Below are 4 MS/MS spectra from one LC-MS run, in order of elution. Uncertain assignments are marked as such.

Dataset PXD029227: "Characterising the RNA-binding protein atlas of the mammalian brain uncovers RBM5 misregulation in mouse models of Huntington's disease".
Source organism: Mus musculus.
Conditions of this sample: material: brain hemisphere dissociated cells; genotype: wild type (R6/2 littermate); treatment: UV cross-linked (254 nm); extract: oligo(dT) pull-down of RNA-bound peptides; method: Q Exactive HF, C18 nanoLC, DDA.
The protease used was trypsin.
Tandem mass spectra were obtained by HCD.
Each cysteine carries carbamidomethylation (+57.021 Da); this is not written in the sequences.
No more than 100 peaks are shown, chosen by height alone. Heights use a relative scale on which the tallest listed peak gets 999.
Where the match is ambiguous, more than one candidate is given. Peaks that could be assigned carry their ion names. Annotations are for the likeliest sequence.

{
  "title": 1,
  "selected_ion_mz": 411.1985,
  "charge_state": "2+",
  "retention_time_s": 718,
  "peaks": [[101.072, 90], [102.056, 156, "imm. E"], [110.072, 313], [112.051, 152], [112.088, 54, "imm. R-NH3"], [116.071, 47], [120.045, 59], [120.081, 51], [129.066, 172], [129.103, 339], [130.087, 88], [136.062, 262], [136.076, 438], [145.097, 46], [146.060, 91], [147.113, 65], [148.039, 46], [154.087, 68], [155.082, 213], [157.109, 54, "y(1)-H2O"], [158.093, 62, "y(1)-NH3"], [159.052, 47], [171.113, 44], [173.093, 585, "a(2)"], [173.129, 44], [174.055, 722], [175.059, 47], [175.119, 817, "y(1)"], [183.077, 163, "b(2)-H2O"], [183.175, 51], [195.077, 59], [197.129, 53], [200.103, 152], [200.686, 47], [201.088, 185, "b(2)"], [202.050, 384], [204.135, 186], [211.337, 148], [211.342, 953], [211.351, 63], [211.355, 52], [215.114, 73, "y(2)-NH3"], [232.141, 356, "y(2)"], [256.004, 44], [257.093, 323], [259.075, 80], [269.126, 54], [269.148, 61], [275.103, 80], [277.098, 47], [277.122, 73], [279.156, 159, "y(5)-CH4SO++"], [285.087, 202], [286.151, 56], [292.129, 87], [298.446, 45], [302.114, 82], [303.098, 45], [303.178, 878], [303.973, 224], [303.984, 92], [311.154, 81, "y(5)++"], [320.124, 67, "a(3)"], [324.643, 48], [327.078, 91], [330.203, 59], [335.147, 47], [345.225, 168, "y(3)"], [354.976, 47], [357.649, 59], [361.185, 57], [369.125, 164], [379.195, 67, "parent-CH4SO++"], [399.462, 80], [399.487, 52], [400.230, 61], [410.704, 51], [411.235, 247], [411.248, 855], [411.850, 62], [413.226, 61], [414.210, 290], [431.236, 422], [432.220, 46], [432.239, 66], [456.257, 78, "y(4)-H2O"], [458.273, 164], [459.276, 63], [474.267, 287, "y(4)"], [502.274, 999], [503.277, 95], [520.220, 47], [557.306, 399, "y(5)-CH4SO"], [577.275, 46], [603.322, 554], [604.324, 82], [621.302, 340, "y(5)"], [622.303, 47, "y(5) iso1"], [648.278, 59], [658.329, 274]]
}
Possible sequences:
- AEM(+15.99)EIGR: 0.65
- AEM(+15.99)ELGR: 0.05
Observed mass: 820.382 Da

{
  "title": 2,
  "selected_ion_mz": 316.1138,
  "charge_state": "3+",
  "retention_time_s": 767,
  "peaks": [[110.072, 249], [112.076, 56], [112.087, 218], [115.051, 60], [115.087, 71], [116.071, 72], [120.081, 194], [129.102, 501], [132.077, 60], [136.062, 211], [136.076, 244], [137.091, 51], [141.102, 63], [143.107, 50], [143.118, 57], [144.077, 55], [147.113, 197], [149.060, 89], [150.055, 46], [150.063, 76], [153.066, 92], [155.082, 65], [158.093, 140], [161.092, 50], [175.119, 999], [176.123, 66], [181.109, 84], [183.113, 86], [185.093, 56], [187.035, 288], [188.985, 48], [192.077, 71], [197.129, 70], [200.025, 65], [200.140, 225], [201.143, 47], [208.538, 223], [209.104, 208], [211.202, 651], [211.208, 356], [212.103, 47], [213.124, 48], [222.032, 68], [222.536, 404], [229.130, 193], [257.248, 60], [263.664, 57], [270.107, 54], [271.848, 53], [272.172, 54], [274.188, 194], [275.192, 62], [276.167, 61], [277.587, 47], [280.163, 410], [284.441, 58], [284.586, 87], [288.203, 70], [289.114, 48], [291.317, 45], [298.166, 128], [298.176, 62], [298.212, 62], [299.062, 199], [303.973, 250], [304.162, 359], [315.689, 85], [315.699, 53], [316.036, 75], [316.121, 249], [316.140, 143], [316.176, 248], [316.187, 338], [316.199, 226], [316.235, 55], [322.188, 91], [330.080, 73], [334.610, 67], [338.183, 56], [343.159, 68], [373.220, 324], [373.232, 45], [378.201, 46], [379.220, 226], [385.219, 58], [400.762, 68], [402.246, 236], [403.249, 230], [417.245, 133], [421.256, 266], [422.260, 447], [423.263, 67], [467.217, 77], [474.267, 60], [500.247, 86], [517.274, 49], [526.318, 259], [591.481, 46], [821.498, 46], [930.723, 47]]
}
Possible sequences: unassigned
Observed mass: 945.320 Da

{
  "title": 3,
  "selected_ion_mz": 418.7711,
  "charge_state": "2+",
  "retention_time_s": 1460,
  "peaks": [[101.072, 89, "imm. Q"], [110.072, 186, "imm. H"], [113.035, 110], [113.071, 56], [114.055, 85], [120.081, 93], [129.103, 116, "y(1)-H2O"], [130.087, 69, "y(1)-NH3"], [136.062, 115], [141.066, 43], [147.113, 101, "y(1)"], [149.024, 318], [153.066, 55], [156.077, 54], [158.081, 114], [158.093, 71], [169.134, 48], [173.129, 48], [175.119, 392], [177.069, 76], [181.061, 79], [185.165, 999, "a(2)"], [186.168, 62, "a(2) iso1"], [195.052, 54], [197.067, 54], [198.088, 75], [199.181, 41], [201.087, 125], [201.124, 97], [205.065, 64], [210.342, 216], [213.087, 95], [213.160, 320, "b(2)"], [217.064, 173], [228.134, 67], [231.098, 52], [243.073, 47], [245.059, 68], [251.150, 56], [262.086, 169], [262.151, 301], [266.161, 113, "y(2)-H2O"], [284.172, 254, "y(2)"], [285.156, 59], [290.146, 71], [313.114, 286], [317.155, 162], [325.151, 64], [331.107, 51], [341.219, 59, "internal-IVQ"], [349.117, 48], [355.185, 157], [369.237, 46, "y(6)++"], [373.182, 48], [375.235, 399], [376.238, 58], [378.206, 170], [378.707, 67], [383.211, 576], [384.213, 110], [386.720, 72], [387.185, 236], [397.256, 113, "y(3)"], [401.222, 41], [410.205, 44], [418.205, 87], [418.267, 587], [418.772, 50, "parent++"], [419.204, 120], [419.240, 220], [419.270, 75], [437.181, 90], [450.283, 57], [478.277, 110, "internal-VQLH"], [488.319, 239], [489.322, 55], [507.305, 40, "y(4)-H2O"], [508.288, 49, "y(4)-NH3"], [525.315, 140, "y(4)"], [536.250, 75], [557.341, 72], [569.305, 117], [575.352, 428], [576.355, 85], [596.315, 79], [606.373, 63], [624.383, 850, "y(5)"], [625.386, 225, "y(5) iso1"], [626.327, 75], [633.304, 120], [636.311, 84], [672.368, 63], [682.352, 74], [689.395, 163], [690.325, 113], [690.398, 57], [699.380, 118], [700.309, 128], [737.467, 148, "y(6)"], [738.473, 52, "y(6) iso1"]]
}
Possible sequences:
- VIVQLHK: 0.95
Modifications: none
Explained intensity: 30%
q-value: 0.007
Protein: Protein zer-1 homolog (Zer1, Q80ZJ6)
Organism: Mus musculus
Observed mass: 835.528 Da

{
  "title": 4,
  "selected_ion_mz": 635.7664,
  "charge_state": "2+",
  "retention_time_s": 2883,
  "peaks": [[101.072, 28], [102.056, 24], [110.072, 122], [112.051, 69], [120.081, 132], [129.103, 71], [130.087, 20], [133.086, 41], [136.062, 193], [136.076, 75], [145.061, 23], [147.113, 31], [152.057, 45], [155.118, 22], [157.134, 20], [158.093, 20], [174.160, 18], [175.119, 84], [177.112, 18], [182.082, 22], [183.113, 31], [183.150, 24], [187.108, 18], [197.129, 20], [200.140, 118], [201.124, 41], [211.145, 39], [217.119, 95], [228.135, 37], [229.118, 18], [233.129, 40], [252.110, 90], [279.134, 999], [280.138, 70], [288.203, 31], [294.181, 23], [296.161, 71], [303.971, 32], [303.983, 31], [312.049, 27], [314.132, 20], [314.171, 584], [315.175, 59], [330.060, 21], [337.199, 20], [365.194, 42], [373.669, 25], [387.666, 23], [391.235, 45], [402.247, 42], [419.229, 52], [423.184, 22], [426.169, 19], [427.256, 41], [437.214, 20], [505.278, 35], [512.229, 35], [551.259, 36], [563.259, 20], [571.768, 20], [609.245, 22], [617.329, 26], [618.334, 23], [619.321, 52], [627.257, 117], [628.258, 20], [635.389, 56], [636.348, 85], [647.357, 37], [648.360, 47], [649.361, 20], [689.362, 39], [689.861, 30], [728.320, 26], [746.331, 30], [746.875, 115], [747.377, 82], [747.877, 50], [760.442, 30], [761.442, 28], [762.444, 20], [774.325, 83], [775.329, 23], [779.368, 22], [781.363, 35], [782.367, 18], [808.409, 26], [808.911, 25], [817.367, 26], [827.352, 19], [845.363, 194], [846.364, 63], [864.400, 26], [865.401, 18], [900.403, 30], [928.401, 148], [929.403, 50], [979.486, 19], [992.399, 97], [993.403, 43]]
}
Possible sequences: unassigned
Observed mass: 1269.518 Da